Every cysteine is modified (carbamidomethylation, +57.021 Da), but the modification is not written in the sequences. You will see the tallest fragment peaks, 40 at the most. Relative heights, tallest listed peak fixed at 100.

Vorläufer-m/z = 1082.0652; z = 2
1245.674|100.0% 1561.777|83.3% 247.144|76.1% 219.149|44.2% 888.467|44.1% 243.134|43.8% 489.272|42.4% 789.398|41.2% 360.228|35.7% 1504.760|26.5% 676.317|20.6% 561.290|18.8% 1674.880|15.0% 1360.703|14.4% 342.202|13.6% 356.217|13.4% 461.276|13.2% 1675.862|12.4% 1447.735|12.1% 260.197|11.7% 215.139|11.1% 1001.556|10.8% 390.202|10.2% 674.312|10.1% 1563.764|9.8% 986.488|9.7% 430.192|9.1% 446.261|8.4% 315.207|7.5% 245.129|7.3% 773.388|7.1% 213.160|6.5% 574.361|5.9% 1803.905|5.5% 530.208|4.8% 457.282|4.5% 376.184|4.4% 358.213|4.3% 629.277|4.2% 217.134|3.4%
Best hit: FVLELGGSDPFIVLDDADLK, firm, 99%
Molecular formula: C100H155N21O32
Share of listed intensity explained: 89%
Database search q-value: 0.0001
Residues the ladder does not order: F1-V2, P10-F11, A17-D18, L19-K20
Fragment ions:
ion	m/z
int. VL	213.16
int. LE-CO	215.14
int. PF-CO	217.13
a2	219.15
int. LE	243.13
int. PF	245.13
b2	247.14
y2	260.20
int. VLE	342.20
int. LEL	356.22
int. PFI	358.21
b3	360.23
y4	446.26
int. PFIV	457.28
a4	461.28
b4	489.27
y5	561.29
y6	676.32
y7	789.40
y8	888.47
y9	1001.56
y11	1245.67
y12	1360.70
y13	1447.74
y14	1504.76
y15	1561.78
y16	1674.88
y17	1803.91

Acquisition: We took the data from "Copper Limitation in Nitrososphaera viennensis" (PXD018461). Sample from Nitrososphaera viennensis EN76. The sample: strain: EN76; material: cells; treatment: copper limitation (TETA chelator); time: 13 days; extract: TRIzol protein extract. The digest was prepared with trypsin. MS instrument: Q Exactive Plus. The software merged each recognised isotope cluster into one peak at charge 1.